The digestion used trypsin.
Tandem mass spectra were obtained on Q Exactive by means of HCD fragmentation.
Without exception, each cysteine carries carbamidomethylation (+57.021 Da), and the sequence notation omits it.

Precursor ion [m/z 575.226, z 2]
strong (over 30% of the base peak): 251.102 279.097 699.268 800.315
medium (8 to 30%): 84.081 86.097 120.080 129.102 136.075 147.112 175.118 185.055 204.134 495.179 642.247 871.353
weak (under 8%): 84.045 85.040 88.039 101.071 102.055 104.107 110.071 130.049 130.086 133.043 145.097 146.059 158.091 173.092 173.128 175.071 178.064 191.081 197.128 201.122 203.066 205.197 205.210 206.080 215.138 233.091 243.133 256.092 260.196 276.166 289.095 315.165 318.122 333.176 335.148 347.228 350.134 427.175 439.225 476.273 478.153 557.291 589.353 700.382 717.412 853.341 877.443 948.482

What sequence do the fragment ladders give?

Precursor neutral mass is 1148.437 Da (m/z 575.226, charge state 2+).

y series (read from the C-terminus; start 19.018, water plus a proton):
y1 175.118: +156.100 = R
y2 335.148: +160.030 = C(+57.02)
y3 495.179: +160.031 = C(+57.02)
y4 642.247: +147.068 = F
y5 699.268: +57.021 = G
y6 800.315: +101.047 = T
y7 871.353: +71.038 = A
From: last y ion; to: whole peptide (MH+); difference: 278.09 = a gap that may be D + Y, or F + M, or M + M(+15.99) (this step gives no order)

Reading from the N-terminal end, the b series starts at a proton (1.007):
b2 279.097: +278.090 = a gap that may be D + Y, or F + M, or M + M(+15.99) (this step gives no order)
b3 350.134: +71.037 = A

Putting the steps together: {278.090}ATGFCCR. This is not a full sequence.

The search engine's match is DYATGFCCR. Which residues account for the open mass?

Gap 278.090 -> DY (278.090)
The peptide's calculated mass is 1148.438 Da.

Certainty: firm, 99%
Annotation: 175.118: y1; 335.148: y2; 495.179: y3; 642.247: y4; 699.268: y5; 800.315: y6; 871.353: y7; 279.097: b2; 350.134: b3; 158.091: y1-NH3; 318.122: y2-NH3; 478.153: y3-NH3; 853.341: y7-H2O; 427.175: y7-H2O++; 88.039: a1; 251.102: a2; 145.097: int. AT-CO; 173.092: int. AT; 120.080: F immonium; 133.043: C(cam) immonium; 136.075: Y immonium
Further peaks fit a co-eluting peptide: DSACQLESLK/2 at m/z 575.77, with 147.112: y1; 203.066: b2; 260.196: y2; 347.228: y3; 476.273: y4; 589.353: y5; 717.412: y6; 877.443: y7; 948.482: y8